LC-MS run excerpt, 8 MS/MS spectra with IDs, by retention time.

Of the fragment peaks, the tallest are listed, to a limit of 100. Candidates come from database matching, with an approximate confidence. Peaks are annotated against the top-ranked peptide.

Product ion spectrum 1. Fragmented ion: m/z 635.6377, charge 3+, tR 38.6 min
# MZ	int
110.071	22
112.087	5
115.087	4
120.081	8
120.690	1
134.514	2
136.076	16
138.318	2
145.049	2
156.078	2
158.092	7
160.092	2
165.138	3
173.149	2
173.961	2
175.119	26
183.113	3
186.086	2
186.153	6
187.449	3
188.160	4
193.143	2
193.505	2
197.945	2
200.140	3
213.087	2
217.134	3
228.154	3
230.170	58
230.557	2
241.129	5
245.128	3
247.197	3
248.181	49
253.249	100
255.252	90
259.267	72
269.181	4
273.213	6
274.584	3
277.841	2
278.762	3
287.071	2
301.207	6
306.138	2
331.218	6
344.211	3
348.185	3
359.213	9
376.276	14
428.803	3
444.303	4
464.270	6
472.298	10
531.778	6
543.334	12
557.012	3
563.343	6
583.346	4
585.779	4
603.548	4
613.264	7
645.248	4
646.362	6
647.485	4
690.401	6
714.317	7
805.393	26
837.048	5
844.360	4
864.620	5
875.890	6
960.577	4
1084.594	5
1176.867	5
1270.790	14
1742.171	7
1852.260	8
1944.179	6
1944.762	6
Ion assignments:
175.119  y1 +R
160.092  y3++ +GS
805.393  y7
531.778  y9++ +TR
301.207  b1 +[+229.1629]-A
464.270  b2 +Y
613.264  b3 +C[+45.9877]
714.317  b4 +T
158.092  y1-NH3
245.128  y2-NH3
273.213  a1
112.087  imm. R-NH3
120.081  imm. F
136.076  imm. Y
230.170  cleaved tag
Top hit: [+229.1629]-AYC[+45.9877]TETRPFNQGSR, probability 90%

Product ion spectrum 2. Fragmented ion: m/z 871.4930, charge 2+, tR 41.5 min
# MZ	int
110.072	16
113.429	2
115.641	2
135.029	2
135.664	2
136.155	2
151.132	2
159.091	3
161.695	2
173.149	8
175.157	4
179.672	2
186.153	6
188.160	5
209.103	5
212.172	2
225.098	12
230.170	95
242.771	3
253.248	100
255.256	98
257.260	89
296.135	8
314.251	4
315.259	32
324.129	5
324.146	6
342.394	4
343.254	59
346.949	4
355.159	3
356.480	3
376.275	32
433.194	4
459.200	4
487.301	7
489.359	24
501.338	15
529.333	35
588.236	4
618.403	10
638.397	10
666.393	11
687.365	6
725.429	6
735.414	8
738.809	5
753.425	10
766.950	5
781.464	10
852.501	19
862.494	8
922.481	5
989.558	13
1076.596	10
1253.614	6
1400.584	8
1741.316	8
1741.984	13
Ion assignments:
376.275  y1 +K(tmt)
489.359  y2 +I
618.403  y3 +E
781.464  y4 +Y
852.501  y5 +A
989.558  y6 +H
1076.596  y7 +S
343.254  b1 +(tmt)-L
529.333  b2 +W
666.393  b3 +H
753.425  b4 +S
1253.614  b8
735.414  b4-H2O
315.259  a1
501.338  a2
638.397  a3
725.429  a4
862.494  precursor-H2O++
1741.984  precursor
296.135  internal SHA
433.194  internal HSHA
459.200  internal SHAY
110.072  imm. H
159.091  imm. W
230.170  cleaved tag
Top hit: (tmt)-LWHSHAYEIK(tmt), probability 99%
Precursor error: -0.2 ppm

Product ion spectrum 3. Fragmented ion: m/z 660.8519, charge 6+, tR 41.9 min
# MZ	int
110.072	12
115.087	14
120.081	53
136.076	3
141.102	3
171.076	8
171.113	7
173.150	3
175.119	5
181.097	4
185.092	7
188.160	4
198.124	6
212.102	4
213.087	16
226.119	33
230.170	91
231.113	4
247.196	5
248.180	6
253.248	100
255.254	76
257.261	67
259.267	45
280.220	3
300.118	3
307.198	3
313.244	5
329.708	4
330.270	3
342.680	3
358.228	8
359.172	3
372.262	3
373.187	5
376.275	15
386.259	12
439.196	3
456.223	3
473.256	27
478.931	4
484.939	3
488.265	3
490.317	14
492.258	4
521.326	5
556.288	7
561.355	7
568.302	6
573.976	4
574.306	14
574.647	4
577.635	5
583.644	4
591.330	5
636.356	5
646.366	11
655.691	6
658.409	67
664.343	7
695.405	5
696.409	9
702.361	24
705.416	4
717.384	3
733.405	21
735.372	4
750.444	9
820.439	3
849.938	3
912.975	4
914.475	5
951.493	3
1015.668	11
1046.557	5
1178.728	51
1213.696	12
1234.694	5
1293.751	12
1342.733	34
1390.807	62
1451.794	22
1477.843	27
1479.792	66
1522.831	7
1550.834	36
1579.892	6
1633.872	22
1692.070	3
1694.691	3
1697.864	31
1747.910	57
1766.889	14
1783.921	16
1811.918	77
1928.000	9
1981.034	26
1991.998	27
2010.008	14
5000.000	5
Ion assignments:
376.275  y1 +K(tmt)
490.317  y2 +N
561.355  y3 +A
658.409  y4 +P
329.708  y4++
1015.668  y5 +K(tmt)
1178.728  y6 +Y
1293.751  y7 +D
1390.807  y8 +P
1477.843  y9 +S
358.228  b1 +(tmt)-Q
473.256  b2 +D
574.306  b3 +T
702.361  b4 +Q
1213.696  b7 +PGK(tmt)
1342.733  b8 +E
1479.792  b9 +H
1550.834  b10 +A
1697.864  b11 +M(ox)
1811.918  b12 +N
2010.008  b14 +PT
456.223  b2-NH3
556.288  b3-H2O
1633.872  b11-CH4SO
1747.910  b12-CH4SO
1991.998  b14-H2O
1451.794  a9
1522.831  a10
1783.921  a12
185.092  internal SP
198.124  internal QP-CO
212.102  internal NP
213.087  internal PD
226.119  internal QP
300.118  internal SPD
373.187  internal PQF
521.326  internal YK(tmt)
636.356  internal DYK(tmt)
695.405  internal K(tmt)EHA
733.405  internal PDYK(tmt)
110.072  imm. H
120.081  imm. F
136.076  imm. Y
230.170  cleaved tag
Top hit: (tmt)-QDTQPGK(tmt)EHAM(ox)NPTPQFTSPDYK(tmt)PANK(tmt), probability 99%
Precursor error: +0.5 ppm

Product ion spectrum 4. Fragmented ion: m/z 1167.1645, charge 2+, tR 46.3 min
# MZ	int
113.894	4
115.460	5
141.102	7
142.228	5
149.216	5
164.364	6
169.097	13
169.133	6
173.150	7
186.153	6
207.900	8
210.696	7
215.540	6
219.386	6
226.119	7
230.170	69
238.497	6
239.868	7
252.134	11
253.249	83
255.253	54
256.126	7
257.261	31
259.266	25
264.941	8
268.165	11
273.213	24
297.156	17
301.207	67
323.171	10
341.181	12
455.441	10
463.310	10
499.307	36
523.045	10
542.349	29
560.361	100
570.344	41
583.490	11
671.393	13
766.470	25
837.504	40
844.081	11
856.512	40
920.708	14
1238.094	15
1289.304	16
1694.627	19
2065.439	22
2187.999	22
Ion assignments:
463.310  y2 +SK(tmt)
560.361  y3 +P
856.512  y6 +PAQ
301.207  b1 +(tmt)-A
499.307  b3 +PT
570.344  b4 +A
766.470  b6 +PV
837.504  b7 +A
542.349  y3-H2O
671.393  y4-NH3
273.213  a1
141.102  internal AP-CO
169.097  internal AP
226.119  internal QP
268.165  internal APV
297.156  internal QPA
341.181  internal PAAT
230.170  cleaved tag
Top hit: (tmt)-APTAPVAPAATATQPAQPSK(tmt), probability 90%
Precursor error: -0.5 ppm

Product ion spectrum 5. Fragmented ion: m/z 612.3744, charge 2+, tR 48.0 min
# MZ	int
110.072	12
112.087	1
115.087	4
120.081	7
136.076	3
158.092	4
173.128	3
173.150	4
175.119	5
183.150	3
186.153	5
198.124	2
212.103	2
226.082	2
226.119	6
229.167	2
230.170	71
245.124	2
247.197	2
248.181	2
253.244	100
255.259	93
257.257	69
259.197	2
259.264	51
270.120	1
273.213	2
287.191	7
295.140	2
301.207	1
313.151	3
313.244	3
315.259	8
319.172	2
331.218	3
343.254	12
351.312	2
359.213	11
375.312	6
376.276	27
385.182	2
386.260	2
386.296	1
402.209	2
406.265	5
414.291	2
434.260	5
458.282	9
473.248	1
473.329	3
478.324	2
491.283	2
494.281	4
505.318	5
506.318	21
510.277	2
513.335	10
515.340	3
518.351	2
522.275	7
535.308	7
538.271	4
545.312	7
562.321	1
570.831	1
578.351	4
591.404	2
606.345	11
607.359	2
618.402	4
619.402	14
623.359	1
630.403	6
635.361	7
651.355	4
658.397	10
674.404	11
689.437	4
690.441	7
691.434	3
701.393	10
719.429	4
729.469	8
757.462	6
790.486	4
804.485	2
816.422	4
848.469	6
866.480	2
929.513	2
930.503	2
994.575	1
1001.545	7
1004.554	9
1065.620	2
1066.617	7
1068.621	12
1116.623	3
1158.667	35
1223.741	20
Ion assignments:
376.276  y1 +K(tmt)
505.318  y2 +E
618.402  y3 +L
689.437  y4 +A
790.486  y5 +T
287.191  b1 +(tmt)-G
434.260  b2 +F
535.308  b3 +T
606.345  b4 +A
719.429  b5 +L
848.469  b6 +E
259.197  a1
406.265  a2
578.351  a4
691.434  a5
1223.741  precursor
120.081  imm. F
230.170  cleaved tag
Top hit: (tmt)-GFTALEK(tmt), probability 90%
Precursor error: +1.2 ppm

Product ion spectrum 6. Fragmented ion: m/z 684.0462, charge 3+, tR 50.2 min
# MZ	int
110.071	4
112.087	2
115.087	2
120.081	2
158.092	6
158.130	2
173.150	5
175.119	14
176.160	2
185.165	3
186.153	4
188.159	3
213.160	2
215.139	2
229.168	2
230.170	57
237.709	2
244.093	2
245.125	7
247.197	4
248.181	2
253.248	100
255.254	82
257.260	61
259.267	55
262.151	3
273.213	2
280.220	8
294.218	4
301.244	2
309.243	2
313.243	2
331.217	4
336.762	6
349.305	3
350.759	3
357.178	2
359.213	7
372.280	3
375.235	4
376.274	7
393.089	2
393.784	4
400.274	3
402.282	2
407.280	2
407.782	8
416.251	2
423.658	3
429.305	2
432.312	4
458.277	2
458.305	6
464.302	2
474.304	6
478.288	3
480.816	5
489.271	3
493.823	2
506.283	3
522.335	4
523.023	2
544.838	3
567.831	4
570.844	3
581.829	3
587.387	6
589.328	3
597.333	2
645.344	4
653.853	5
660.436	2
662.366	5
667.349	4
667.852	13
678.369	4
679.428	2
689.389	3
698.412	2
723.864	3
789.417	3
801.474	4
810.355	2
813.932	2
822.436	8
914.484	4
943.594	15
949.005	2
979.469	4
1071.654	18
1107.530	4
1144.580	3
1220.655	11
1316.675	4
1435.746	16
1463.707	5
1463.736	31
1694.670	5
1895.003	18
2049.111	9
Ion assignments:
175.119  y1 +R
262.151  y2 +S
375.235  y3 +I
474.304  y4 +V
587.387  y5 +I
979.469  y8 +C[+45.9877]NE
1107.530  y9 +Q
1463.707  y12 +LNE
294.218  b1++ +[+229.1629]-K[+229.1629]
350.759  b2++ +L
407.782  b3++ +N
943.594  b4 +E
1071.654  b5 +Q
1220.655  b6 +C[+45.9877]
667.852  b7++ +N
1463.736  b8 +E
158.092  y1-NH3
245.125  y2-NH3
1316.675  b7-H2O
723.864  b8-NH3++
1435.746  a8
678.369  precursor-NH3+++
357.178  internal LNE
393.089  internal C[+45.9877]NE
112.087  imm. R-NH3
230.170  cleaved tag
Top hit: [+229.1629]-K[+229.1629]LNEQC[+45.9877]NEIVISR, probability 90%

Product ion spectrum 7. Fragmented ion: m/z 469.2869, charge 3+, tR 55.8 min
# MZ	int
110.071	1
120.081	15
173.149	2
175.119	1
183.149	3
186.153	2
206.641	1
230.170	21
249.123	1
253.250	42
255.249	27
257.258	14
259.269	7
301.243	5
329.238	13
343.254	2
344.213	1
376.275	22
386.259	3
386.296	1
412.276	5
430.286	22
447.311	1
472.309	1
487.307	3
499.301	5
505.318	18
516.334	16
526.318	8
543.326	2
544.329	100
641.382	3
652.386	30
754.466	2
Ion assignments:
376.275  y1 +K(tmt)
505.318  y2 +E
652.386  y3 +F
329.238  b1 +(tmt)-V
430.286  b2 +T
544.329  b3 +N
641.382  b4 +P
754.466  b5 +L
487.307  y2-H2O
412.276  b2-H2O
526.318  b3-H2O
301.243  a1
516.334  a3
120.081  imm. F
230.170  cleaved tag
Top hit: (tmt)-VTNPLFEK(tmt), probability 99%
Precursor error: +0.4 ppm

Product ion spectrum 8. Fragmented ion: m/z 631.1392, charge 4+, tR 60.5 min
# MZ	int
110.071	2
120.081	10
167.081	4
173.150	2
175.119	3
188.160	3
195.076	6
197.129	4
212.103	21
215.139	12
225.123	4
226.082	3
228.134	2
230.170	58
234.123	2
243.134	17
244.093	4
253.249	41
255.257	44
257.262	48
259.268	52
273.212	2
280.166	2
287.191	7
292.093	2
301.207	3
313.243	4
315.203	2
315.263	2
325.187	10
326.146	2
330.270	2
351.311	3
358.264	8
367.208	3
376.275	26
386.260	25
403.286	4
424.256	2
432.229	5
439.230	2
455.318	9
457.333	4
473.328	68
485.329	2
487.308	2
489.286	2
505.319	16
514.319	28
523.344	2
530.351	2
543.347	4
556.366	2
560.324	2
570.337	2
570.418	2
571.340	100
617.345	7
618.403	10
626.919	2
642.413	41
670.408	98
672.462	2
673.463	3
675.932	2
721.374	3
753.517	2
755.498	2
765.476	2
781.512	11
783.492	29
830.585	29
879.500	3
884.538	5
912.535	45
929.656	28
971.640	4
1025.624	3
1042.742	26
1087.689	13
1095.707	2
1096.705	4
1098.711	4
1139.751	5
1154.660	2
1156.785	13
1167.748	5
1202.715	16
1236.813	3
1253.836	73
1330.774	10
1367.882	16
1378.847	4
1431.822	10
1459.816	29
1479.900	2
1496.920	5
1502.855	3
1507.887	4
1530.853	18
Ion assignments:
376.275  y1 +K(tmt)
473.328  y2 +P
830.585  y3 +K(tmt)
929.656  y4 +V
1042.742  y5 +L
1156.785  y6 +N
1253.836  y7 +P
1367.882  y8 +N
1496.920  y9 +E
287.191  b1 +(tmt)-G
386.260  b2 +V
514.319  b3 +Q
571.340  b4 +G
670.408  b5 +V
783.492  b6 +I
912.535  b7 +E
1025.624  b8 +I
1154.660  b9 +E
455.318  y2-H2O
1139.751  y6-NH3
1236.813  y7-NH3
675.932  y8-NH3++
1479.900  y9-NH3
765.476  b6-H2O
358.264  a2
543.347  a4
642.413  a5
755.498  a6
884.538  a7
212.103  internal NP
215.139  internal IE-CO
225.123  internal IE-H2O
226.082  internal EN-H2O
228.134  internal VQ
243.134  internal IE
244.093  internal EN
325.187  internal PNL
326.146  internal NPN
424.256  internal PNLV
439.230  internal NPNL
457.333  internal VK(tmt)
570.418  internal LVK(tmt)
781.512  internal PNLVK(tmt)
230.170  cleaved tag
Top hit: (tmt)-GVQGVIEIENPNLVK(tmt)PK(tmt), probability 99%
Precursor error: +1.1 ppm

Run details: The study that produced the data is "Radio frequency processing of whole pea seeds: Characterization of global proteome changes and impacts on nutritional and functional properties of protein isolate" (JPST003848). Source organism: Lathyrus oleraceus subsp. oleraceus. Sample details: material: seed protein isolate. Digestion was done with trypsin. Mass spectrometer: Q Exactive.